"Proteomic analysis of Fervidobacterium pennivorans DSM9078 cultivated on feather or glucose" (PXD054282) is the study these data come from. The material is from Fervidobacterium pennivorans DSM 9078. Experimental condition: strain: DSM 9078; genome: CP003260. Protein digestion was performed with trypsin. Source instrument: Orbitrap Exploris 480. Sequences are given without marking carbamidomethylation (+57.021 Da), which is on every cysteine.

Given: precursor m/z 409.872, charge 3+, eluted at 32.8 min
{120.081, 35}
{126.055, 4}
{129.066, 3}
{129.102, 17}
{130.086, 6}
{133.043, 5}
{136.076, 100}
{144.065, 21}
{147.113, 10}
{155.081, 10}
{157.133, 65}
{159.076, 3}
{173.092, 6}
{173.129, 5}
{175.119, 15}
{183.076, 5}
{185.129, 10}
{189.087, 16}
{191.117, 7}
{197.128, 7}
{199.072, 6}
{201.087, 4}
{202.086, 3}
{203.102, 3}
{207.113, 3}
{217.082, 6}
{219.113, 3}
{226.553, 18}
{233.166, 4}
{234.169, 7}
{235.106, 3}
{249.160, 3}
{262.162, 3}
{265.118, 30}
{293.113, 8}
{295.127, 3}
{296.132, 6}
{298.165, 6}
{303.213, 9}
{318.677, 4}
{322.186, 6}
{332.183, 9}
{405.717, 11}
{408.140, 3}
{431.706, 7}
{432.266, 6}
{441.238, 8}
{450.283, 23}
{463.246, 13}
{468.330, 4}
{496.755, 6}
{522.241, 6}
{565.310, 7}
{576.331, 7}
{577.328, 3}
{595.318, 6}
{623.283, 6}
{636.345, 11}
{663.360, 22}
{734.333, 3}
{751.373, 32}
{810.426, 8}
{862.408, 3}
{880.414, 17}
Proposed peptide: AIYEDADFRK
Certainty: almost certain, 99%
Molecular formula: C55H82N14O18
Theoretical neutral mass: 1226.5932 Da
Explained intensity: 57%
Bonds covered: 8 of 9
From protein: Glutamine amidotransferase (Ferpe_0421, H9UAL8)
Measured neutral mass: 1226.594 Da
Residues the ladder does not order: A1-I2
Annotated peaks:
120.081 imm. F
129.102 y1-18
130.086 y1-17
136.076 imm. Y
147.113 y1
157.133 a2
185.129 b2
265.118 int. YE-28
293.113 int. YE
303.213 y2
318.677 y5^2
408.140 int. YED
431.706 y7-18^2
450.283 y3
522.241 y8^2
565.310 y4
636.345 y5
751.373 y6
862.408 y7-18
880.414 y7